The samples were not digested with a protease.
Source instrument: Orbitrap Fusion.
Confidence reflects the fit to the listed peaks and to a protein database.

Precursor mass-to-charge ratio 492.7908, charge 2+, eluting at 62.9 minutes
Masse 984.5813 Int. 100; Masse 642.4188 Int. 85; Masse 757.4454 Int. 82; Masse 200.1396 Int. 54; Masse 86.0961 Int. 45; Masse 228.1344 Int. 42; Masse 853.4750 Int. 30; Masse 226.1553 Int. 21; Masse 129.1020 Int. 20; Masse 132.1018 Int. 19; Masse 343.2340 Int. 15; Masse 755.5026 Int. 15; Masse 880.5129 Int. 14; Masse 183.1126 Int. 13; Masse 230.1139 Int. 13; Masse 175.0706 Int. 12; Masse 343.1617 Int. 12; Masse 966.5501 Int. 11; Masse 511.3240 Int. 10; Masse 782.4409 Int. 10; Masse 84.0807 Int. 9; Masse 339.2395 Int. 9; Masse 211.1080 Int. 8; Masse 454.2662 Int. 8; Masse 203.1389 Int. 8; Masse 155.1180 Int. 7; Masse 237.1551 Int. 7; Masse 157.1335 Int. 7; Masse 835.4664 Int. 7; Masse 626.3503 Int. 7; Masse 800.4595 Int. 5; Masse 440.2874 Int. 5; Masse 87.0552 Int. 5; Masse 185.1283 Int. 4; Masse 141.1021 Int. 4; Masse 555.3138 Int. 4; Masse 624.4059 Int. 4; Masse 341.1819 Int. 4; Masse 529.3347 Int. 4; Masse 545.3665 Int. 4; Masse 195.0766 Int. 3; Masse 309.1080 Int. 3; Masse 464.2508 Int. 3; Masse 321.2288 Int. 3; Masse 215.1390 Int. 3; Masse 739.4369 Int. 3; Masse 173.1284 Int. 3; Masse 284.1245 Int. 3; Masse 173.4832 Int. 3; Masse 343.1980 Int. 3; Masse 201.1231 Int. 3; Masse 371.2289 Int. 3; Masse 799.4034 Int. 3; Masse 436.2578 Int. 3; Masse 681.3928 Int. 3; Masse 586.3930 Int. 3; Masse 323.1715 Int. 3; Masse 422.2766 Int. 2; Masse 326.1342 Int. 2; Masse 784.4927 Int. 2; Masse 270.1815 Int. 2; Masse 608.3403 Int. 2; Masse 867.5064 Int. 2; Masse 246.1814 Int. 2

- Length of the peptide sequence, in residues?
  Number of residues: 9.

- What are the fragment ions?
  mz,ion
642.4188,y6
757.4454,y7
200.1396,a2
86.0961,imm. L/I
228.1344,b2
853.4750,b8
226.1553,internal-PK
132.1018,y1
343.1617,b3
511.3240,internal-PKLTA
782.4409,b7
84.0807,imm. K-17
339.2395,internal-PKL
211.1080,b2-17
454.2662,internal-LDPK
203.1389,y2
835.4664,b8-18
440.2874,internal-PKLT
87.0552,a1
185.1283,y2-18
624.4059,y6-18
341.1819,internal-DPK
545.3665,y5
215.1390,internal-LT
739.4369,y7-18
681.3928,b6
326.1342,b3-17

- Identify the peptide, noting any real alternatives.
  NLDPKLTAL
Estimated probability: 0.99
Likely co-fragmented peptide: TQILSVPKV, charge 2, m/z 492.81; its peaks: b2 230.1139, y2 246.1814, b3 343.1980, y3 343.2340, y5 529.3347, y7 755.5026